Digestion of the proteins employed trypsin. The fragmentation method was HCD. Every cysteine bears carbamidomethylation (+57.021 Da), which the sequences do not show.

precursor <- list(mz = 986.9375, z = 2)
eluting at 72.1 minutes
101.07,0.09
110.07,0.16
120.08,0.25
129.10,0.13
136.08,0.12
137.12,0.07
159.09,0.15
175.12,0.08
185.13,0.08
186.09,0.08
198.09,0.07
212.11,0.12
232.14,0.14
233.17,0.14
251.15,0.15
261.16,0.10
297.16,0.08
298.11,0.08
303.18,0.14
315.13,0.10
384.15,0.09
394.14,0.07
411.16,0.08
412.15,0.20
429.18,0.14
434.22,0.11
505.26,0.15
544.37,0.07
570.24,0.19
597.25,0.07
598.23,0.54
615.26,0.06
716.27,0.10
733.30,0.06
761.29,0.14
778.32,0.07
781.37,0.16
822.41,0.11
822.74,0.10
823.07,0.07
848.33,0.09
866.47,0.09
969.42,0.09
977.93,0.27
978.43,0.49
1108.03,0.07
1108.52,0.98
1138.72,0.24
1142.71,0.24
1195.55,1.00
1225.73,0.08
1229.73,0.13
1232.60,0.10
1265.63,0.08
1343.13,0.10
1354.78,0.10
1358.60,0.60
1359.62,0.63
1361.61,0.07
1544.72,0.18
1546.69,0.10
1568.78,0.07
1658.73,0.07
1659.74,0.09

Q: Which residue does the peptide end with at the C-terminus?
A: R, that is, arginine.

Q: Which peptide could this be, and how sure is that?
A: QGENWYSPTEFEAMAGR (near certain, 99%)

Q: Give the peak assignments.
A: 101.07 [a1], 120.08 [F immonium], 136.08 [Y immonium], 159.09 [W immonium], 175.12 [y1], 186.09 [b2], 232.14 [y2], 298.11 [b3-NH3], 303.18 [y3], 315.13 [b3], 411.16 [b4-H2O], 412.15 [b4-NH3], 429.18 [b4], 434.22 [y4], 505.26 [y5], 597.25 [b5-H2O], 598.23 [b5-NH3], 615.26 [b5], 761.29 [b6-NH3], 778.32 [b6], 781.37 [y7], 848.33 [b7-NH3], 977.93 [parent-H2O^2], 978.43 [parent-NH3^2], 1108.52 [y10], 1195.55 [y11], 1358.60 [y12], 1544.72 [y13], 1658.73 [y14], 1659.74 [y14 M+1]